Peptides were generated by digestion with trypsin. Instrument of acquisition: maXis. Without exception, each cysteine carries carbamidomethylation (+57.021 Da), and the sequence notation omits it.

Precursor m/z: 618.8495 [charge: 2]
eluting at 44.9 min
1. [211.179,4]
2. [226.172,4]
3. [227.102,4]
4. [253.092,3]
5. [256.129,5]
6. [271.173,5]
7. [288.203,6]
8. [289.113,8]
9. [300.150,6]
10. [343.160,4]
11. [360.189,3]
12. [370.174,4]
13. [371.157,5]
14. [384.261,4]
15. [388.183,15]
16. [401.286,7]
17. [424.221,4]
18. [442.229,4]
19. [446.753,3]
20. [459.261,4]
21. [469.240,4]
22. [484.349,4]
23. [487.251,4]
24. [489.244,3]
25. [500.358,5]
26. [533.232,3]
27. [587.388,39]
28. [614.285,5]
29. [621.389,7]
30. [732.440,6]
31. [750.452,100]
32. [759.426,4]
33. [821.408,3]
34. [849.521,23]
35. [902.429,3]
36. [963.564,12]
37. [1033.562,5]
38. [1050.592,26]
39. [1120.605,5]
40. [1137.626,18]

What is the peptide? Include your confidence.
VSSNVYSVLLR - confident, 99%

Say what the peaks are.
{"b_3-H2O": 256.129, "y_2": 288.203, "SSN internal": 289.113, "a_4": 360.189, "b_4-H2O": 370.174, "b_4-NH3": 371.157, "y_3-NH3": 384.261, "b_4": 388.183, "y_3": 401.286, "b_5-H2O": 469.240, "b_5": 487.251, "y_4": 500.358, "y_5": 587.388, "y_6-H2O": 732.440, "y_6": 750.452, "y_7": 849.521, "y_8": 963.564, "y_9-NH3": 1033.562, "y_9": 1050.592, "y_10-NH3": 1120.605, "y_10": 1137.626}

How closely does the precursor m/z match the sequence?
Error -2.4 ppm vs. calculated m/z 618.8510.

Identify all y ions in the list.
y2, y3, y4, y5, y6, y7, y8, y9 and y10.

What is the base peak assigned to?
The ion y_6 gives the peak at m/z 750.452; it corresponds to the last 6 residues (YSVLLR), charge 1+.

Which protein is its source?
Pentatricopeptide repeat-containing protein At1g15480, mitochondrial (At1g15480, Q9XI21), residues 431 to 441; number of other genes with the same peptide: 2.